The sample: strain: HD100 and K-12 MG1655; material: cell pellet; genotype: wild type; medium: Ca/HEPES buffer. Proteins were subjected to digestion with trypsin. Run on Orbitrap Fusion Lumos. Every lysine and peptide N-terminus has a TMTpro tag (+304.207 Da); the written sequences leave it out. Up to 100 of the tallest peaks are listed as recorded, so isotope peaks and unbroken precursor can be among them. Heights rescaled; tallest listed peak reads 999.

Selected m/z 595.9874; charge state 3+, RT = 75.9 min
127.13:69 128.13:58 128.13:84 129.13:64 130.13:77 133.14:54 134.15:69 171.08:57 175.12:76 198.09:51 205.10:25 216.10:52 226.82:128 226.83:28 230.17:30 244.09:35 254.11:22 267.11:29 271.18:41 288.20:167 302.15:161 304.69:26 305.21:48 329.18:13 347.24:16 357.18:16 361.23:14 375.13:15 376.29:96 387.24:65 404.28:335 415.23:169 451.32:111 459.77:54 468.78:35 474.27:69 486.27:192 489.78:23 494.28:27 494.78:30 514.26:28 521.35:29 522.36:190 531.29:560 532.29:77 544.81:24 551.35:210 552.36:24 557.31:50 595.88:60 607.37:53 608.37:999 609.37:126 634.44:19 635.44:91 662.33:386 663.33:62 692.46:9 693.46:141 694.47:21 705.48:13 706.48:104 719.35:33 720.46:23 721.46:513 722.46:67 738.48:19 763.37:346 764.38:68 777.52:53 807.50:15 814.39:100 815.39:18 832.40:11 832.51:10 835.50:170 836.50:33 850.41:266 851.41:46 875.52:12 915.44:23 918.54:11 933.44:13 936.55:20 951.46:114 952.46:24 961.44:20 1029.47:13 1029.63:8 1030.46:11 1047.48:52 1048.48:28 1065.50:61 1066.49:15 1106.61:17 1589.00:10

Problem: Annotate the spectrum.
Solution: 175.12 y1; 288.20 y2; 474.27 y4; 531.29 y5; 662.33 y6; 763.37 y7; 850.41 y8; 951.46 y9; 1065.50 y10; 404.28 b1; 551.35 b2; 608.37 b3; 721.46 b4; 835.50 b5; 936.55 b6; 271.18 y2-NH3; 514.26 y5-NH3; 832.40 y8-H2O; 933.44 y9-H2O; 1047.48 y10-H2O; 918.54 b6-H2O; 1106.61 b8-H2O; 376.29 a1; 693.46 a4; 807.50 a5; 198.09 internal-NT-H2O; 216.10 internal-NT; 244.09 internal-GGE; 329.18 internal-INT; 357.18 internal-GGEL; 375.13 internal-MGGE; 305.21 cleaved tag; 127.13 reporter; 128.13 reporter; 128.13 reporter; 129.13 reporter; 130.13 reporter; 133.14 reporter; 134.15 reporter; 532.29 y5 isotope; 552.36 b2 isotope; 609.37 b3 isotope; 663.33 y6 isotope; 694.47 a4 isotope; 722.46 b4 isotope; 764.38 y7 isotope; 836.50 b5 isotope; 851.41 y8 isotope; 952.46 y9 isotope; 1066.49 y10 isotope

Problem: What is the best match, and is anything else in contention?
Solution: VFGINTSTMGGELR
Assignment confidence: almost certain